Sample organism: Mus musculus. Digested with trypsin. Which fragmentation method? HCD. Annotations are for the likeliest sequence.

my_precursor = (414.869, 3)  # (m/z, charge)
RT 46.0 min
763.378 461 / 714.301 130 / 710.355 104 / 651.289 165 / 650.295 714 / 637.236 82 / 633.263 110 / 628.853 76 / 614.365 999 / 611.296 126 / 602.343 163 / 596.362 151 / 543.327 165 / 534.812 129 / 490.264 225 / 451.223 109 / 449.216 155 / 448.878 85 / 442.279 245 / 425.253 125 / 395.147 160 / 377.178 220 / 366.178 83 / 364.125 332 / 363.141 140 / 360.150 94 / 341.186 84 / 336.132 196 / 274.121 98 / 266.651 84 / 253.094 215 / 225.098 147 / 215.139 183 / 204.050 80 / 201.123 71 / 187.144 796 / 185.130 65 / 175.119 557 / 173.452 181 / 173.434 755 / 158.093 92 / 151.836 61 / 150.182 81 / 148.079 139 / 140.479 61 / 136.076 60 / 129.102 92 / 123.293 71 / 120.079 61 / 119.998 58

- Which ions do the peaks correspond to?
  175.119 = y1 +R; 377.178 = y3 +SD; 490.264 = y4 +L; 650.295 = y5 +C[+57.0215]; 763.378 = y6 +L; 158.093 = y1-NH3; 360.150 = y3-NH3; 633.263 = y5-NH3; 366.178 = int DHL

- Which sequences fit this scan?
  1. VQDHLC[+57.0215]LSDR | confident, 99%

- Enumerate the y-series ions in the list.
  y1, y3, y4, y5 and y6.

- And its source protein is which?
  Pericentrin (Pcnt, P48725), residues 2146 to 2155.

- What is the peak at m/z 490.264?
  The m/z 490.264 peak is y4, meaning the last 4 residues (LSDR), charge 1+.

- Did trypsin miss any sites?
  Count: 0.